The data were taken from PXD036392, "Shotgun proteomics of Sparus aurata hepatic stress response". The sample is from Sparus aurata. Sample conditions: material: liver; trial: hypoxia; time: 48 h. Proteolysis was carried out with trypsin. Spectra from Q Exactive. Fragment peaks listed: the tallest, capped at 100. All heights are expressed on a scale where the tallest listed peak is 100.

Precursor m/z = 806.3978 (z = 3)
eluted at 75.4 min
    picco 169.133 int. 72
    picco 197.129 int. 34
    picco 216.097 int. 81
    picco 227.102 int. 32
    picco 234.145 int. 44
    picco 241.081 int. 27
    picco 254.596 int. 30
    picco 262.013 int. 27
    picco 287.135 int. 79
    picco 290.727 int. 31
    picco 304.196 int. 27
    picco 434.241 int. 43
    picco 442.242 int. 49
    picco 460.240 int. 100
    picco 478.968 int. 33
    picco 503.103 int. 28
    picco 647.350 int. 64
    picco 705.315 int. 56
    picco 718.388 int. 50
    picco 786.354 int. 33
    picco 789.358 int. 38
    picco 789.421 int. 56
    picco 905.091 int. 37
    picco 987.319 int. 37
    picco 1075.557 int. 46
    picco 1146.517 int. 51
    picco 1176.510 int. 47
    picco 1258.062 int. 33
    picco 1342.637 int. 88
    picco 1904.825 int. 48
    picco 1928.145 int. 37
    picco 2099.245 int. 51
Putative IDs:
* SGAAPPPAAAAAAAPVVEEEEAPESK [very likely]
PTMs: none
Chemical formula: C104H165N27O39
Precursor error: -1.7 ppm
Share of listed intensity explained: 38%
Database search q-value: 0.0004
Source protein: Carnitine deficiency-associated gene expressed in ventricle 3 (CDV3, A0A671XH40)
Protein positions: 122-147
Assigned peaks: 216.097 -> b3, 234.145 -> y2, 287.135 -> b4, 434.241 -> PPPAA internal, 460.240 -> y4, 789.358 -> y7, 1075.557 -> b14, 1146.517 -> y10, 1342.637 -> y12